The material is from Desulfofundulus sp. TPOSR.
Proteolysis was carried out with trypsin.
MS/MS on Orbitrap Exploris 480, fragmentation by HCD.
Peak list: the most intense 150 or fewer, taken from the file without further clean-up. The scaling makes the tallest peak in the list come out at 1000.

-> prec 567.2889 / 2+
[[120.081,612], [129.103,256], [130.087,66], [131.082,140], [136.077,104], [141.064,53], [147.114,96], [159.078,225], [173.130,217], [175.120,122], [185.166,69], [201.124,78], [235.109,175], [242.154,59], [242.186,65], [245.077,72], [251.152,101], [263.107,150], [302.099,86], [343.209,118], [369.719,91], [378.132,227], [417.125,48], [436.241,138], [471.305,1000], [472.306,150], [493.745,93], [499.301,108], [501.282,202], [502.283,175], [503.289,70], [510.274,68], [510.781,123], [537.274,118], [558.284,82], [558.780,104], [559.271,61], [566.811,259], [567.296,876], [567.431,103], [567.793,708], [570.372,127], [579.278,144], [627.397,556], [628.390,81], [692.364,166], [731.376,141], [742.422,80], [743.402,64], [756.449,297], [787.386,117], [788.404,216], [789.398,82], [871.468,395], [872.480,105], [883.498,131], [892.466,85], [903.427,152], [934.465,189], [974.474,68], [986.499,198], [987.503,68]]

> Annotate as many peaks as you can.
y1 +K (147.114) | y4 +PAR (471.305) | y5 +V (570.372) | y6 +G (627.397) | y7 +E (756.449) | y8 +D (871.468) | y8++ (436.241) | y9 +D (986.499) | y9++ (493.745) | b2 +FD (263.107) | b3 +D (378.132) | y1-H2O (129.103) | y1-NH3 (130.087) | y7-H2O++ (369.719) | a2 (235.109) | parent-H2O++ (558.284) | parent-NH3++ (558.780) | DE internal (245.077) | DEG internal (302.099) | DDEG internal (417.125) | Imm-F (120.081) | y4 isotope (472.306) | y9 isotope (987.503)

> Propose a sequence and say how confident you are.
FDDEGVPARK
Confidence in the match: good, 90%
Also possible: none